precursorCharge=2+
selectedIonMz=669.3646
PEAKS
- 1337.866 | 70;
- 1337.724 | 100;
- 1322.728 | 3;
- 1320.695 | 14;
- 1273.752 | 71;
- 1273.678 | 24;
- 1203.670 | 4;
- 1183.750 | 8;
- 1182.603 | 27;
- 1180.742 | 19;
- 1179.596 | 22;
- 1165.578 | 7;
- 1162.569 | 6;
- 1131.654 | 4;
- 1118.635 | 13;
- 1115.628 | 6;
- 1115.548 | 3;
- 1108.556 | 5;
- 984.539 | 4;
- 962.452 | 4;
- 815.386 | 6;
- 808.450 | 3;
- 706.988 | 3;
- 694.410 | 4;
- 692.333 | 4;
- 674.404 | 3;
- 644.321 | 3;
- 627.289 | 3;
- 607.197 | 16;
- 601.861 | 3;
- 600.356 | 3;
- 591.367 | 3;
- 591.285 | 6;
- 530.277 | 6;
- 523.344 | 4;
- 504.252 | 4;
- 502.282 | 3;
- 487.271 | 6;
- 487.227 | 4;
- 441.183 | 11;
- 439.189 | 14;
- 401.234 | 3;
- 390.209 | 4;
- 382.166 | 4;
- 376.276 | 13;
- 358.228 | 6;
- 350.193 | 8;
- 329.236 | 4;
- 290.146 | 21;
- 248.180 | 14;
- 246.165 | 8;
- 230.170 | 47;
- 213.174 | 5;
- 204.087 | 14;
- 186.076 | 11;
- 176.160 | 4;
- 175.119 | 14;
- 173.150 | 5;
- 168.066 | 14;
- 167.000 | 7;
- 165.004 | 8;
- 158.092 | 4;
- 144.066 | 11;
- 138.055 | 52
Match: [+229.1629]-GNENGNFK[+229.1629] (90%)
Modifications: a TMT 6/10/11-plex tag on the N-terminus and a TMT 6/10/11-plex tag on K8 | Chemical formula: C52[13C]8H94N14[15N]2O18 | Mass error: +0.4 ppm | Intensity explained: 25% | Bonds covered: 5 of 7 | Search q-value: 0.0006 | Neutral mass: 1336.715 Da | Order taken from the database: G1-N2, G5-N6
Peak identities: 376.28 -> y1 +K[+229.1629] | 523.34 -> y2 +F | 694.41 -> y4 +GN | 808.45 -> y5 +N | 401.23 -> b2 +[+229.1629]-GN | 530.28 -> b3 +E | 644.32 -> b4 +N | 815.39 -> b6 +GN | 962.45 -> b7 +F | 627.29 -> b4-NH3 | 502.28 -> a3 | 1337.72 -> parent | 230.17 -> tag ion

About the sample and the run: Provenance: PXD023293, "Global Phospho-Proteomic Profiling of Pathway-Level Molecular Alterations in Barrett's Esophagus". Derived from Homo sapiens. The sample: material: esophageal biopsy; multiplexed: Barrett's esophagus, paired adjacent normal and non-Barrett's control biopsies. Enzyme: trypsin. Acquisition instrument: Q Exactive HF-X. These are deconvoluted peaks, so an ion of higher charge, the precursor included, can appear at its 1+ m/z.